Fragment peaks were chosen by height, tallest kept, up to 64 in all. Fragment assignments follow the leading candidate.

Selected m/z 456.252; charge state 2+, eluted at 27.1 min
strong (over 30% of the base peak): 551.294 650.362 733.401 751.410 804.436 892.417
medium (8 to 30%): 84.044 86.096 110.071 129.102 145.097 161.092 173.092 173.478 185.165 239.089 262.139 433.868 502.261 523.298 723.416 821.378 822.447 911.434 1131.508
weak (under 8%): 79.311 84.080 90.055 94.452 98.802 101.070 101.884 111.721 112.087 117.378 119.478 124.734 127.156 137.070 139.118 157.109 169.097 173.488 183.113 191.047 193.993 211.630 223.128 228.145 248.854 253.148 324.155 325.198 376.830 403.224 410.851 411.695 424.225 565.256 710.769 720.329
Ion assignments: y1 +A at 90.06; y2 +A at 161.09; y3 +T at 262.14; b2 +RA at 228.15; b3 +P at 325.20; b4(2+) +P at 211.63; b5 +E at 551.29; b6 +V at 650.36; b7 +T at 751.41; b8 +A at 822.45; b7-H2O at 733.40; b8-H2O at 804.44; a5 at 523.30; a7 at 723.42; internal TA-CO at 145.10; internal AP at 169.10; internal TA at 173.09; internal PPE at 324.16; immonium E-H2O at 84.04; immonium R-NH3 at 112.09
Putative peptide: RAPPEVTAA, probability 99%
Mods: none; Elemental formula: C39H66N12O13; Calculated mass: 910.4872 Da; Share of listed intensity explained: 64%; Bond coverage: 7 of 8; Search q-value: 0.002; Protein: Chromobox protein homolog 6 (CBX6, O95503); Position in protein: 327-335; Species: Homo sapiens; Precursor neutral mass: 910.489 Da; Order not shown by the fragments: R1-A2

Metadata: Source organism: Homo sapiens. Sample conditions: run type: fraction series; strain: SK-N-MC expressing HLA-A*02:01; material: cells; health: Ewing sarcoma; treatment: untreated; extract: HLA class I peptides (bb7.2 immunoprecipitation); fraction: 10. These peptides were analyzed without prior protease digestion. Acquired on Orbitrap Fusion.